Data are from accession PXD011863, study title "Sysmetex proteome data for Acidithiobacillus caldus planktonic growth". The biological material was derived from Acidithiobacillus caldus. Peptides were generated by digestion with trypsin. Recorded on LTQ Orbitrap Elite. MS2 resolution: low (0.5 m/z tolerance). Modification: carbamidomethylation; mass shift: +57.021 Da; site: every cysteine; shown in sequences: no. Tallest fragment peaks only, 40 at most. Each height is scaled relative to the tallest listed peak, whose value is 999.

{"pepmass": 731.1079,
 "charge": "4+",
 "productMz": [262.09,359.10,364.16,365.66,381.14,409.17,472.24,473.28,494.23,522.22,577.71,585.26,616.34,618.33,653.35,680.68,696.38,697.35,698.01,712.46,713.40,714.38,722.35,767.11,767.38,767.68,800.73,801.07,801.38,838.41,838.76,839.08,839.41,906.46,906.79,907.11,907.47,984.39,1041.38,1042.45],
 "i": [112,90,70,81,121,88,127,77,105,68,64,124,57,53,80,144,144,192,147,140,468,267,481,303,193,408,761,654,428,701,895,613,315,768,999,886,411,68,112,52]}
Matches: {"GFGFITPEDGKEDVFVHHSAIEGTGFK": "probable"}
Bonds covered: 7 of 26 | Species: Acidithiobacillus caldus | Observed mass: 2920.402 Da | Order taken from the database: G1-F2, P7-D9, G10-D13, V14-K27
Ions assigned: b3 at 262.09, a4 at 381.14, b4 at 409.17, a5 at 494.23, b5 at 522.22, y18^3 at 653.35, b13^2 at 697.35, y21^3 at 767.11, y22^3 at 800.73, y23^3 at 838.76, y25^3 at 906.79